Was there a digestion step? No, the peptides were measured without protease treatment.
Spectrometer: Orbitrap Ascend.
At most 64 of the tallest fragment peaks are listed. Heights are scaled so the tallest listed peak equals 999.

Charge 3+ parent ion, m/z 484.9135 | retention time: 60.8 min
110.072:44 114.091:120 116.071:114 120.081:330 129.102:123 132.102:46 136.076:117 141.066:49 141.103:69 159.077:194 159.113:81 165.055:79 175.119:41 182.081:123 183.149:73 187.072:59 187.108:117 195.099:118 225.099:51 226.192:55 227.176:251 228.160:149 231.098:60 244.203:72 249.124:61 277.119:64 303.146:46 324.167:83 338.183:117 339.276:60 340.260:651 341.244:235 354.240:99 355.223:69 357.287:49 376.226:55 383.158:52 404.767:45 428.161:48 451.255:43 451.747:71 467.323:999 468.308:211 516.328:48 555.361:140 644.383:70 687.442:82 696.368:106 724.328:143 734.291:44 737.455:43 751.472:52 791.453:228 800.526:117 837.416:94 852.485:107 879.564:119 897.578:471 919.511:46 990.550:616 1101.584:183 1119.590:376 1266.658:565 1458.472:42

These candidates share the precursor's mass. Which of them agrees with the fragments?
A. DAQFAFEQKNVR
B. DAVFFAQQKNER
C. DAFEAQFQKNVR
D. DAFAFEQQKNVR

Selected: C, DAFEAQFQKNVR. Matched ions (b and y): 5 for A, 3 for B, 9 for C and 7 for D.

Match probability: 0.99
Ion assignments: 175.119 (y1), 516.328 (y4), 644.383 (y5), 791.453 (y6), 919.511 (y7), 990.550 (y8), 1119.590 (y9), 1266.658 (y10), 187.072 (b2), 451.747 (y7-NH3^2+), 1101.584 (y9-H2O), 159.077 (a2), 120.081 (immonium F)
Looks chimeric with: APLDLKIKA/2 at m/z 484.81, with 687.442 (y6), 751.472 (b7), 800.526 (y7), 879.564 (b8), 897.578 (y8)